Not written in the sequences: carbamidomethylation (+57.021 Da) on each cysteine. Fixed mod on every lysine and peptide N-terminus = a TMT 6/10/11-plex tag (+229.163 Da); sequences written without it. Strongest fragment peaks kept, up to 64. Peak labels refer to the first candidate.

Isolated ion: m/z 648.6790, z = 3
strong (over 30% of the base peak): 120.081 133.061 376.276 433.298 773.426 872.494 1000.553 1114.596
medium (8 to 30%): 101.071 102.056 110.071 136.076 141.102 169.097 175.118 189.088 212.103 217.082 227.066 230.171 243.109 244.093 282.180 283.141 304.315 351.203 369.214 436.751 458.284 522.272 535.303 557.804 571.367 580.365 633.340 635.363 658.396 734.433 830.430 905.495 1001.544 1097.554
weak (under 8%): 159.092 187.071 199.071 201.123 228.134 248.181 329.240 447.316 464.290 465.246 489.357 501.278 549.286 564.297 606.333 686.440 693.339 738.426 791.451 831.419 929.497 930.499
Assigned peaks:
101.071  imm(Q)
102.056  imm(E)
133.061  y1
230.171  cleaved tag
244.093  y2-18
282.180  internal-PAI
283.141  internal-NPA
329.240  b1
369.214  internal-PAIS
458.284  b2
571.367  b3
658.396  b4
773.426  b5
830.430  y8
872.494  b6
1000.553  b7
1114.596  b8
Putative IDs:
* VELSDVQNPAISISEN: high
Modified residues: only the fixed ones; Theoretical neutral mass: 1943.0050 Da; Mass error: +5.2 ppm; Cleavages seen: 9 of 15; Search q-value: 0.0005; Species: Rattus norvegicus; Neutral mass: 1943.015 Da; Peptide ends: one end was not made by the enzyme

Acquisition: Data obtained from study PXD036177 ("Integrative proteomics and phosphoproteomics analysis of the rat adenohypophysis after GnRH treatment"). The sample under study is from Rattus norvegicus. Experimental condition: material: adenohypophysis; multiplexed conditions: negative control and GnRH (gonadorelin) treated. Peptides were generated by digestion with trypsin. The fragmentation method was HCD, and the measurements were made on Q Exactive HF.